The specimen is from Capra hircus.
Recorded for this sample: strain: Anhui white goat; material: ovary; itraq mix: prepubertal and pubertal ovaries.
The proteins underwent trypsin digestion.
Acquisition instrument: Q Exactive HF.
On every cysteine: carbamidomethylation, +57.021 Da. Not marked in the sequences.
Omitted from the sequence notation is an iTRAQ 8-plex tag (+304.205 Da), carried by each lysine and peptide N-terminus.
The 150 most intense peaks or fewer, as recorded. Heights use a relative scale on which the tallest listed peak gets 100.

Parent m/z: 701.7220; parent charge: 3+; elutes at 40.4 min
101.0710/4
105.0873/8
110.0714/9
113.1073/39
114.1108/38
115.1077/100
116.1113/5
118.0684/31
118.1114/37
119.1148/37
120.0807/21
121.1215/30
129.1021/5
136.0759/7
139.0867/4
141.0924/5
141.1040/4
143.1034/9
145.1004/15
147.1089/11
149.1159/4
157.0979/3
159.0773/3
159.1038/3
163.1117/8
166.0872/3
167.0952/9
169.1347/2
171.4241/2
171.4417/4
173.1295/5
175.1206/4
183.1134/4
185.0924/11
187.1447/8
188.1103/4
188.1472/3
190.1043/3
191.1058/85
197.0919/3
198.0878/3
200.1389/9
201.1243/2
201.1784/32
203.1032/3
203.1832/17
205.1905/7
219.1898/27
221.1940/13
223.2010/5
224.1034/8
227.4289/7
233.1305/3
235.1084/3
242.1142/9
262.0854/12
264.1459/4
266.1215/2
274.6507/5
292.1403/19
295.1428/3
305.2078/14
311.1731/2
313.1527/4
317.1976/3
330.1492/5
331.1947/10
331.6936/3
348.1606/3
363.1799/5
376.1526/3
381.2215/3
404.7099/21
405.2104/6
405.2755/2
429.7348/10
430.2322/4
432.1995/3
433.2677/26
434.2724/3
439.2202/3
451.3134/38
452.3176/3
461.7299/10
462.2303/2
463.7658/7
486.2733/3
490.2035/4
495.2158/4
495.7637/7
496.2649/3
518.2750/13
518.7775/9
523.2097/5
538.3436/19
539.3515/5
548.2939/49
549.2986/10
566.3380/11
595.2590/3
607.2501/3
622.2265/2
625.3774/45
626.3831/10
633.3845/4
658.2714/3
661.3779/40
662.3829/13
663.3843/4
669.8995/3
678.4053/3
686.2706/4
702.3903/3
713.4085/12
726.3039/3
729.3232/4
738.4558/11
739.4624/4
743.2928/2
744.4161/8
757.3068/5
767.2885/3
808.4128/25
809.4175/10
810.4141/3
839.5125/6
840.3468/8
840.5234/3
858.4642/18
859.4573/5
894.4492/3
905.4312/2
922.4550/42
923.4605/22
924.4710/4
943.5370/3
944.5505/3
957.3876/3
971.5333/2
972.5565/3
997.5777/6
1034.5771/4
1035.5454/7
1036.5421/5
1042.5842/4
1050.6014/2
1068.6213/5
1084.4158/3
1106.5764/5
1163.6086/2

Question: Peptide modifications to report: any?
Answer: Yes, this peptide has oxidation on M4.

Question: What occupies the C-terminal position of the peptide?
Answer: Lysine [K].

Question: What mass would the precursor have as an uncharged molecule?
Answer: The value is 2102.144 Da, the product of (m/z − 1.00728) and 3.

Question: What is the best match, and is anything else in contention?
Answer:
* QDLM(+15.99)NIAGTTLSSK | 99%

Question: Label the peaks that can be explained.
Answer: 451.3134 (y1+), 538.3436 (y2+), 625.3774 (y3+), 738.4558 (y4+), 839.5125 (y5+), 997.5777 (y7+), 1068.6213 (y8+), 433.2677 (b1+), 548.2939 (b2+), 661.3779 (b3+), 808.4128 (b4+), 922.4550 (b5+), 1035.5454 (b6+), 1106.5764 (b7+), 1163.6086 (b8+), 1050.6014 (y8-H2O+), 744.4161 (b4-CH4SO+), 905.4312 (b5-NH3+), 405.2755 (a1+), 633.3845 (a3+), 376.1526 (internal-DLM(+15.99)), 101.0710 (immonium Q), 113.1073 (tag reporter), 114.1108 (tag reporter), 115.1077 (tag reporter), 116.1113 (tag reporter), 118.1114 (tag reporter), 119.1148 (tag reporter), 121.1215 (tag reporter), 434.2724 (b1+ isotope), 452.3176 (y1+ isotope), 539.3515 (y2+ isotope), 549.2986 (b2+ isotope), 626.3831 (y3+ isotope), 662.3829 (b3+ isotope), 663.3843 (b3+ 2nd isotope), 739.4624 (y4+ isotope), 809.4175 (b4+ isotope), 810.4141 (b4+ 2nd isotope), 840.5234 (y5+ isotope), 923.4605 (b5+ isotope), 924.4710 (b5+ 2nd isotope), 1036.5421 (b6+ isotope)

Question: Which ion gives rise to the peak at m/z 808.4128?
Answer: At m/z 808.4128: b4+, corresponding to the first 4 residues (QDLM), charge 1+.

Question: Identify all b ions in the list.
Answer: b1, b2, b3, b4, b5, b6, b7 and b8.

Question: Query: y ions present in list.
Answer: y1, y2, y3, y4, y5, y7 and y8.